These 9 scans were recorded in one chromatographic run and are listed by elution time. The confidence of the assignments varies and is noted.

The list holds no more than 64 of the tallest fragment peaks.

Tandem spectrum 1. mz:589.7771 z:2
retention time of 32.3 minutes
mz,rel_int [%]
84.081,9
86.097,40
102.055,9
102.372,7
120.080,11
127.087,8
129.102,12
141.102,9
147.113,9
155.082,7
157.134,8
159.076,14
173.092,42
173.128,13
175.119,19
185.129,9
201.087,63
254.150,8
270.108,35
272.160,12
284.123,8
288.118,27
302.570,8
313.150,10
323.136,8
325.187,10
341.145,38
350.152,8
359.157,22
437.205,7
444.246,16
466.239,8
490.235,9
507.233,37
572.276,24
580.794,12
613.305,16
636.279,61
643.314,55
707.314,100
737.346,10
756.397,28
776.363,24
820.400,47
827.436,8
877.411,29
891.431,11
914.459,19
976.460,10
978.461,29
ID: AESALAEAM[Oxidation]NR
Confidence: almost certain
Mods: oxidation on M9
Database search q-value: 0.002
Fragment matches: 707.31: y6 | 201.09: b2 | 636.28: y5 | 643.31: y6-CH4SO | 820.40: y7 | 173.09: a2 | 86.10: immonium L/I | 341.15: b4-H2O | 507.23: y4 | 270.11: b3-H2O | 978.46: y9 | 756.40: y7-CH4SO | 288.12: b3 | 572.28: y5-CH4SO | 359.16: b4 | 175.12: y1 | 159.08: int. SA | 272.16: int. SAL | 891.43: y8 | 102.06: immonium E | 185.13: int. AL | 157.13: int. AL-CO | 254.15: int. SAL-H2O | 827.44: y8-CH4SO

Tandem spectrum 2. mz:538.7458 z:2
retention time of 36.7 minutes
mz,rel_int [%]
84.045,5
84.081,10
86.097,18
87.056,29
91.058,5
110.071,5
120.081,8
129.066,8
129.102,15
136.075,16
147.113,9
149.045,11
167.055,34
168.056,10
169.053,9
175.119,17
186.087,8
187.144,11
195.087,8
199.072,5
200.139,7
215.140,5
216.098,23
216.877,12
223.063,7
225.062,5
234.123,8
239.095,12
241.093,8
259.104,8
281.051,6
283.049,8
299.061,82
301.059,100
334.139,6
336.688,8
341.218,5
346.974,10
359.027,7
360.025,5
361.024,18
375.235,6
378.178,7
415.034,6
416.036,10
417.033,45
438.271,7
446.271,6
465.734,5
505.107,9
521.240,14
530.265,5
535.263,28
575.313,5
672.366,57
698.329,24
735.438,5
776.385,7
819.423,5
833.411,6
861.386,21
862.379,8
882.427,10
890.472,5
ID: TNYYC[Carbamidomethyl]SIR
Confidence: highly likely
Mods: carbamidomethylation on C5
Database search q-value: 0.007
Fragment matches: 87.06: immonium N | 535.26: y4 | 698.33: y5 | 216.10: b2 | 861.39: y6 | 86.10: immonium L/I | 175.12: y1 | 136.08: immonium Y | 375.24: y3 | 199.07: b2-NH3

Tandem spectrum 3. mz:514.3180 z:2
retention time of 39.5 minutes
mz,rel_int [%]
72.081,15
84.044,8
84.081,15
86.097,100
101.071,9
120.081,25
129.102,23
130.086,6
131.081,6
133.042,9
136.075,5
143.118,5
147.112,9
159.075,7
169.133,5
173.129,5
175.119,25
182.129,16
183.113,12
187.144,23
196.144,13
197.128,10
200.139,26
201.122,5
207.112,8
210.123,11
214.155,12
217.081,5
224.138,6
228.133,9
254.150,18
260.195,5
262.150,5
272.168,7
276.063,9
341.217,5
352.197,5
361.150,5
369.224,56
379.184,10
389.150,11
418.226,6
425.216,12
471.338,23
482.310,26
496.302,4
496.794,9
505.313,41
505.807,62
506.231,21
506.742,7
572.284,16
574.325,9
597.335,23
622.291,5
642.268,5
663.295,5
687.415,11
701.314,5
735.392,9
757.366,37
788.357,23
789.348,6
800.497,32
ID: QVLIRPSSK
Confidence: more likely than not
Fragment matches: 86.10: immonium L/I | 505.81: prec-NH3++ | 505.31: prec-H2O++ | 800.50: y7 | 200.14: a2 | 129.10: y1-H2O | 72.08: immonium V | 84.08: immonium K-NH3 | 687.42: y6 | 210.12: b2-H2O | 147.11: y1 | 101.07: a1 | 228.13: b2 | 574.33: y5 | 84.04: immonium Q-NH3 | 418.23: y4 | 130.09: y1-NH3 | 341.22: b3

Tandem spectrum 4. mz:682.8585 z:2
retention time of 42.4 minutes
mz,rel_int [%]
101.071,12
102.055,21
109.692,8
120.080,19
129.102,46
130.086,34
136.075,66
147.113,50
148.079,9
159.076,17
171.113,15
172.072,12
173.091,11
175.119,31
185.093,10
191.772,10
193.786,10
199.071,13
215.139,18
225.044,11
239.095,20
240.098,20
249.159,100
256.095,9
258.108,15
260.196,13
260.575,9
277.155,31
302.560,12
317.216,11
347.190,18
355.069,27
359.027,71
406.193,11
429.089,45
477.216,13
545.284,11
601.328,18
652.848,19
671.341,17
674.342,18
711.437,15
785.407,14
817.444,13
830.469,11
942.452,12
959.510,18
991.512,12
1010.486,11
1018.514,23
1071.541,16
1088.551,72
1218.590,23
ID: YIEEVRVEAEK
Confidence: highly likely
Mods: none
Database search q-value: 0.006
Fragment matches: 249.16: a2 | 1088.55: y9 | 136.08: immonium Y | 147.11: y1 | 129.10: y1-H2O | 130.09: y1-NH3 | 277.16: b2 | 1018.51: b8 | 1218.59: b10 | 102.06: immonium E | 601.33: y10++ | 347.19: y3 | 959.51: y8 | 674.34: prec-NH3++ | 1071.54: b9-H2O | 545.28: b9++ | 830.47: y7 | 406.19: b3

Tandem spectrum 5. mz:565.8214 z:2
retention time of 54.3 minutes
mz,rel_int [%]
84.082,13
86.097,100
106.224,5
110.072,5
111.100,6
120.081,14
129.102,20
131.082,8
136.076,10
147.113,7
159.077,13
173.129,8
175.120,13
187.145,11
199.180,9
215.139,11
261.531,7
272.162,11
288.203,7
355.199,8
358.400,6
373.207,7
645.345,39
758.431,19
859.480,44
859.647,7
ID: SAITINGWLR
Confidence: highly likely
Mods: none
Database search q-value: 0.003
Fragment matches: 86.10: immonium L/I | 859.48: y7 | 645.35: y5 | 758.43: y6 | 175.12: y1 | 159.08: b2 | 187.15: int. IT-CO | 215.14: int. IT | 272.16: b3 | 355.20: b4-H2O | 131.08: a2 | 288.20: y2 | 373.21: b4

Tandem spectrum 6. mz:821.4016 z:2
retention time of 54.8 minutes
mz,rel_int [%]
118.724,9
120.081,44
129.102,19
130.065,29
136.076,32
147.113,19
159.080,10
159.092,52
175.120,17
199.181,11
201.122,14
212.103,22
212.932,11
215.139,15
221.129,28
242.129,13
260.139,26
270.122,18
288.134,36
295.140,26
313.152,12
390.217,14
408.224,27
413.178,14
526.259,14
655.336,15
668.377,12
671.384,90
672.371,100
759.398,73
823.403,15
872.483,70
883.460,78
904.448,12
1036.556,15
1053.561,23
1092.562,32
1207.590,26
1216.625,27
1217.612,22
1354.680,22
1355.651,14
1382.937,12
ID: WTFDGYLSPSNNIK
Confidence: almost certain
Mods: none
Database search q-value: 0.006
Fragment matches: 672.37: y6 | 759.40: y7 | 872.48: y8 | 159.09: immonium W | 120.08: immonium F | 288.13: b2 | 136.08: immonium Y | 1092.56: y10 | 1207.59: y11 | 260.14: a2 | 1354.68: y12 | 147.11: y1 | 129.10: y1-H2O | 270.12: b2-H2O | 655.34: y6-NH3 | 201.12: int. LS | 413.18: int. PSNN | 526.26: int. PSNNI

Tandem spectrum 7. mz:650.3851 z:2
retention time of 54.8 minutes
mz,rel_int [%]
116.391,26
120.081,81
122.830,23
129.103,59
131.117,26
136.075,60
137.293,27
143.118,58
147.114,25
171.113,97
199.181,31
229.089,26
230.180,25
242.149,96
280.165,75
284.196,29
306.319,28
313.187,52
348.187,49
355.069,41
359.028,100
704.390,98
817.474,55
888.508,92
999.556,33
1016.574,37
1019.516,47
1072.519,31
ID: AVLQALGSVLSNK
Confidence: almost certain
Mods: none
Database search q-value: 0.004
Fragment matches: 704.39: y7 | 171.11: b2 | 242.15: int. LQ | 888.51: y9 | 129.10: y1-H2O | 143.12: a2 | 817.47: y8 | 313.19: int. LQA | 348.19: y3 | 1016.57: y10 | 999.56: y10-NH3 | 284.20: b3 | 147.11: y1

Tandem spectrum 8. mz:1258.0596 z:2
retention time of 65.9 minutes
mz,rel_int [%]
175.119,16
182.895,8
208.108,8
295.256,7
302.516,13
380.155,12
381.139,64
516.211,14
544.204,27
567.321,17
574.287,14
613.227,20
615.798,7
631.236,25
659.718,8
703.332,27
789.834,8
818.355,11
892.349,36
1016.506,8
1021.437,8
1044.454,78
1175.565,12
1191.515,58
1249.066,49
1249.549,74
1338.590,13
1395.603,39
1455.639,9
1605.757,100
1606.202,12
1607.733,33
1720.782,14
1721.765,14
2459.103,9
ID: QPGDYSFDPLGFFPEDEAAQER
Confidence: highly likely
Mods: none
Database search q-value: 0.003
Fragment matches: 1605.76: y14 | 1044.45: y9 | 1249.55: prec-NH3++ | 381.14: b4-NH3 | 1191.52: y10 | 1249.07: prec-H2O++ | 1395.60: y12 | 892.35: b8-H2O | 544.20: b5-NH3 | 703.33: y6 | 631.24: b6-NH3 | 175.12: y1 | 574.29: y5 | 1720.78: y15 | 1338.59: y11 | 380.16: b4-H2O | 818.36: y7 | 208.11: b2-H2O

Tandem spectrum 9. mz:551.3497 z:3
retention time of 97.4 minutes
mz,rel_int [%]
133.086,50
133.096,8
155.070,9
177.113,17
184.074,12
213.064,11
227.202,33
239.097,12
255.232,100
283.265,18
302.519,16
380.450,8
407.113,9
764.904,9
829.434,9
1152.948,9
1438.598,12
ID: not identified

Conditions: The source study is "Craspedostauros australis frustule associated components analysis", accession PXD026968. Sample origin: Craspedostauros australis. Sample details: material: frustule (cell wall) extract. Protease used: trypsin. Instrument for these spectra: Q Exactive HF.